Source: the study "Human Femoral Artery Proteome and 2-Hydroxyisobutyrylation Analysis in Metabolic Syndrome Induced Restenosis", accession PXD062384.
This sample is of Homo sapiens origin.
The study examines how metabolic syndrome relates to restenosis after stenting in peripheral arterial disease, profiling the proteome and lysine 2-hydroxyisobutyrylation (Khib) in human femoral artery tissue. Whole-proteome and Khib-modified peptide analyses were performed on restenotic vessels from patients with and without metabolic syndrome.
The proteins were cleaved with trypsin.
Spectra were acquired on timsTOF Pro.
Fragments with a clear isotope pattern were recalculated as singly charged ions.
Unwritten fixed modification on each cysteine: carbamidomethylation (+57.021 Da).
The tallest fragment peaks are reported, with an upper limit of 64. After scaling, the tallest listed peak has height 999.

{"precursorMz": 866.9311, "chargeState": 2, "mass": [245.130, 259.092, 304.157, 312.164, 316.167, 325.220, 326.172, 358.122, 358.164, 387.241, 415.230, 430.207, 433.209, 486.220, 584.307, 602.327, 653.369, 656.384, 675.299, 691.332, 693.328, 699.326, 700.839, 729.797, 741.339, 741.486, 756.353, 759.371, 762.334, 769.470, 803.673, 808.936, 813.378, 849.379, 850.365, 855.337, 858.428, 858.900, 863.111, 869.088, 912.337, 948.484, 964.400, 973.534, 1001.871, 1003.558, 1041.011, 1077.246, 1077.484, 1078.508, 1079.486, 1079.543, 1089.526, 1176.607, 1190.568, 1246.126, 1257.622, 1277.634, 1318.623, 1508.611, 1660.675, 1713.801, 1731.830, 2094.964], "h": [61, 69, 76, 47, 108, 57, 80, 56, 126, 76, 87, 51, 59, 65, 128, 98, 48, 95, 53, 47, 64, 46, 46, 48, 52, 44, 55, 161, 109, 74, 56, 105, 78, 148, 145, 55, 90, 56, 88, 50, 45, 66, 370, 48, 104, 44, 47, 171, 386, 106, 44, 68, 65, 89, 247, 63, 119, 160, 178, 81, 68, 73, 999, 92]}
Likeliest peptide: LMAVQLLDSSNQEER, 0.99
Modifications: none
Elemental formula: C71H121N21O27S
Calculated mass: 1731.8461 Da
Precursor mass error: +0.9 ppm
Bonds covered: 11 of 14
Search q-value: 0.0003
Source protein: Inter-alpha-trypsin inhibitor heavy chain H4 (ITIH4, Q14624)
Location: 357-371
Protein's organism: Homo sapiens
Specificity: one end was not made by the enzyme
Order not fixed by the main ion series: L1-M2, N11-Q12, E14-R15
Assigned peaks: 245.130 [b2]; 304.157 [y2]; 316.167 [b3]; 387.241 [a4]; 415.230 [b4]; 433.209 [y3]; 656.384 [b6]; 675.299 [y5]; 700.839 [y12-17^2+]; 762.334 [y6]; 769.470 [b7]; 849.379 [y7]; 858.428 [precursor-17^2+]; 964.400 [y8]; 1077.484 [y9]; 1190.568 [y10]; 1318.623 [y11]